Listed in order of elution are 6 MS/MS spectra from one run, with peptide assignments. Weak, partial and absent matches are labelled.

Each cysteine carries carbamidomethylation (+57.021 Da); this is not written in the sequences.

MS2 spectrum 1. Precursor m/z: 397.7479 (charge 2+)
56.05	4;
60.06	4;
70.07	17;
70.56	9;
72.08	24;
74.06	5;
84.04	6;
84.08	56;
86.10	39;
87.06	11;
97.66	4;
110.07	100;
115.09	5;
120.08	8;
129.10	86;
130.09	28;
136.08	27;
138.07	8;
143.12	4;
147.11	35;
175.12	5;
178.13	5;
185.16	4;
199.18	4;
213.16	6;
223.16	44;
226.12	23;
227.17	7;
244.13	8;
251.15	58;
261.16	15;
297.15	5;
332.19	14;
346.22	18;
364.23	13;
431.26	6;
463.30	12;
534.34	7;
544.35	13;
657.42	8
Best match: HLLVANK [0.99]
Mods: none
Error: +0.3 ppm
Measured neutral mass: 793.481 Da
Order not shown by the fragments: none
Peak labels: 72.08 -> immonium V; 84.08 -> immonium K-NH3; 86.10 -> immonium L/I; 87.06 -> immonium N; 110.07 -> immonium H; 129.10 -> y1-H2O; 130.09 -> y1-NH3; 147.11 -> y1; 185.16 -> LV-CO internal; 199.18 -> LL-CO internal; 213.16 -> LV internal; 223.16 -> a2; 227.17 -> LL internal; 244.13 -> y2-NH3; 251.15 -> b2; 261.16 -> y2; 332.19 -> y3; 346.22 -> b3-H2O; 364.23 -> b3; 431.26 -> y4; 463.30 -> b4; 534.34 -> b5; 544.35 -> y5; 657.42 -> y6

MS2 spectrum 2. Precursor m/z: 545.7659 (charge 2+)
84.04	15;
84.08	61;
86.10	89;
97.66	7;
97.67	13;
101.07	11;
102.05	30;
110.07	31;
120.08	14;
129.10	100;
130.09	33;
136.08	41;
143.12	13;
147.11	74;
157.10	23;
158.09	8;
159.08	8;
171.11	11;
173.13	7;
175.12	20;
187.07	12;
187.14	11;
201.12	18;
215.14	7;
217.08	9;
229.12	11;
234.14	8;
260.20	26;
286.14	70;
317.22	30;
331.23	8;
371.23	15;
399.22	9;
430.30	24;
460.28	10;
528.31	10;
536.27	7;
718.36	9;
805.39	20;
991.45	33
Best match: VGESEEEALK [0.50] / VGESEEEAIK [0.50]
Mass alone cannot separate the I and L versions.
Measured neutral mass: 1089.517 Da
Peak labels for the first candidate: 84.04 -> immonium E-H2O; 84.08 -> immonium K-NH3; 86.10 -> immonium L/I; 102.05 -> immonium E; 129.10 -> a2; 130.09 -> y1-NH3; 147.11 -> y1; 157.10 -> b2; 159.08 -> GE-CO internal; 187.07 -> GE internal; 217.08 -> ES internal; 260.20 -> y2; 286.14 -> b3; 331.23 -> y3; 460.28 -> y4; 718.36 -> y6; 805.39 -> y7; 991.45 -> y9

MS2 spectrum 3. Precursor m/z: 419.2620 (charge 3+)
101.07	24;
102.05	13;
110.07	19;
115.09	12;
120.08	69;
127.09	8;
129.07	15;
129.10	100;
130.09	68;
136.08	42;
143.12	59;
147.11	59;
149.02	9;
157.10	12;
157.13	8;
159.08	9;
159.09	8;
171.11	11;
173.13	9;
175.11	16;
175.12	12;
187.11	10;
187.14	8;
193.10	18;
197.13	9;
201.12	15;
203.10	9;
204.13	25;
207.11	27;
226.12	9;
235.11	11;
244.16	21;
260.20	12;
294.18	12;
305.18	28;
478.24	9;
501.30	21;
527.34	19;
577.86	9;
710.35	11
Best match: TTAVRIIPVTGK [0.99]
Mods: none
Error: -1.4 ppm
Measured neutral mass: 1254.764 Da
Order not shown by the fragments: A3-I7, P8-V9
Peak labels: 129.10 -> y1-H2O; 130.09 -> y1-NH3; 147.11 -> y1; 175.11 -> a2; 187.11 -> y2-NH3; 203.10 -> b2; 204.13 -> y2; 305.18 -> y3; 501.30 -> y5; 527.34 -> y10(2+); 577.86 -> y11(2+)

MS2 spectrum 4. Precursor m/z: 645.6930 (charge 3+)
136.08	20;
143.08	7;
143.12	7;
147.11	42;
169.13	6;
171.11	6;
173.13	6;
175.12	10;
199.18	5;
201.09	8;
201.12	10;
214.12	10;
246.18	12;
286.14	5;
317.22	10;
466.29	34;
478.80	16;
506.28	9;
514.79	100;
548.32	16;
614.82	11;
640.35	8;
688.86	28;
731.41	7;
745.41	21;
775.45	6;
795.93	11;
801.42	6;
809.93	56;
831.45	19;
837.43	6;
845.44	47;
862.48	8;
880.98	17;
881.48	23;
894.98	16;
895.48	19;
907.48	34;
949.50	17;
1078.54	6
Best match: RVIVTTSRDYQGLEAVK [0.90]
Mods: none
Error: -0.7 ppm
Measured neutral mass: 1934.057 Da
Order not shown by the fragments: R1-D9, Y10-G12
Peak labels: 136.08 -> immonium Y; 143.12 -> GL-CO internal; 147.11 -> y1; 171.11 -> GL internal; 173.13 -> VT-CO internal; 201.09 -> EA internal; 201.12 -> VT internal; 246.18 -> y2; 317.22 -> y3; 506.28 -> b9-NH3(2+); 514.79 -> b9(2+); 688.86 -> b12(2+); 745.41 -> b13(2+); 801.42 -> b14-NH3(2+); 809.93 -> b14(2+); 831.45 -> y15-H2O(2+); 845.44 -> b15(2+); 880.98 -> y16-H2O(2+); 881.48 -> y16-H2O(2+) iso1; 894.98 -> b16(2+); 895.48 -> b16(2+) iso1; 907.48 -> y8
Probably mixed in: AAAESSNLPLYR/2 at m/z 646.33, with 143.08 -> b2; 175.12 -> y1; 214.12 -> b3; 548.32 -> y4; 862.48 -> y7; 949.50 -> y8

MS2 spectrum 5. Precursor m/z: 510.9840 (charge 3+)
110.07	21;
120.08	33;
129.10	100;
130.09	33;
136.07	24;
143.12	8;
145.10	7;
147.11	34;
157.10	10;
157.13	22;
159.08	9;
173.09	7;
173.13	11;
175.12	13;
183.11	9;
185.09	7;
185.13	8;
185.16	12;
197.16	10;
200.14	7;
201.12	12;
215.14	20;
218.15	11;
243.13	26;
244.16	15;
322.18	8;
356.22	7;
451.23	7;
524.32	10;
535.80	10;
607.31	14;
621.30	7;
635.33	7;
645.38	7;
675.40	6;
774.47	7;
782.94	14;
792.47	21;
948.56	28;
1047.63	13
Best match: KLEIVGVGYRVVAK [0.90]
Mods: none
Error: +0.5 ppm
Measured neutral mass: 1529.930 Da
Order not shown by the fragments: K1-L2, E3-I4, G6-V7, G8-V12
Peak labels: 129.10 -> y1-H2O; 130.09 -> y1-NH3; 136.07 -> immonium Y; 147.11 -> y1; 200.14 -> y2-H2O; 201.12 -> y2-NH3; 218.15 -> y2; 356.22 -> LEI internal; 524.32 -> y10(2+); 645.38 -> y12(2+); 792.47 -> y7; 948.56 -> y9; 1047.63 -> y10

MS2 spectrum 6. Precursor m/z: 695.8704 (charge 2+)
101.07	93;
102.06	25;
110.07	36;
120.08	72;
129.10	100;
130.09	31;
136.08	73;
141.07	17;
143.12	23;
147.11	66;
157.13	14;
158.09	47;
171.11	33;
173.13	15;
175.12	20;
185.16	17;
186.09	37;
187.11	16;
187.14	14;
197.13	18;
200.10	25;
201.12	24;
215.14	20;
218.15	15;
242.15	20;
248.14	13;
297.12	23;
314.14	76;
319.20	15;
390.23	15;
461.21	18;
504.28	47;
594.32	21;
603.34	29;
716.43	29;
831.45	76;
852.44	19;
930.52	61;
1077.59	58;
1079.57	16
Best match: NAQFVDLVNATAK [0.99]
Mods: none
Error: +0.7 ppm
Measured neutral mass: 1389.726 Da
Order not shown by the fragments: N1-A2
Peak labels: 101.07 -> immonium Q; 120.08 -> immonium F; 129.10 -> y1-H2O; 130.09 -> y1-NH3; 147.11 -> y1; 158.09 -> a2; 186.09 -> b2; 200.10 -> AQ internal; 201.12 -> y2-NH3; 218.15 -> y2; 297.12 -> b3-NH3; 314.14 -> b3; 319.20 -> y3; 390.23 -> y4; 461.21 -> b4; 504.28 -> y5; 594.32 -> y11-H2O(2+); 603.34 -> y6; 716.43 -> y7; 831.45 -> y8; 930.52 -> y9; 1077.59 -> y10

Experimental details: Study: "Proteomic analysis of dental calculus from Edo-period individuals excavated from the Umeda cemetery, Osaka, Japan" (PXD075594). The sample: organism: Homo sapiens; material: dental calculus (archaeological). Protein cleavage by trypsin. Peptides were fragmented with HCD and the spectra were recorded on Q Exactive Plus.